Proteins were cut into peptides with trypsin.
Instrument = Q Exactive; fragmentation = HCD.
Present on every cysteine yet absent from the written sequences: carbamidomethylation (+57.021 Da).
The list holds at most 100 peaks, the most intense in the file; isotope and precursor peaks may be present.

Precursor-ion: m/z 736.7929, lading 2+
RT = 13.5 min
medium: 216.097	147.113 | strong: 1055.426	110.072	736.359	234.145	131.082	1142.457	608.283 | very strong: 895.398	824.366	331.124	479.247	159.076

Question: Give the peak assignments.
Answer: 131.082: a_2, 147.113: y_1, 159.076: b_2, 216.097: b_3, 234.145: y_2, 331.124: b_4, 479.247: y_5, 608.283: y_6, 824.366: y_8, 895.398: y_9, 1055.426: y_10, 1142.457: y_11

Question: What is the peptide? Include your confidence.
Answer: TGGDSCASEESSASK
Assignment confidence: 99%

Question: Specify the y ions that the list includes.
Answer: y1, y2, y5, y6, y8, y9, y10 and y11.

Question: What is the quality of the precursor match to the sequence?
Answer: By calculation the m/z is 736.7939, which means an error of -1.4 ppm.

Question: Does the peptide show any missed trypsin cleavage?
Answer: Count: 0.

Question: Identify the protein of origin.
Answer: SCO-spondin (BOX15_Mlig000138g1, A0A267FNX5), residues 1277 to 1291 (not unique: other genes encoding it, 3).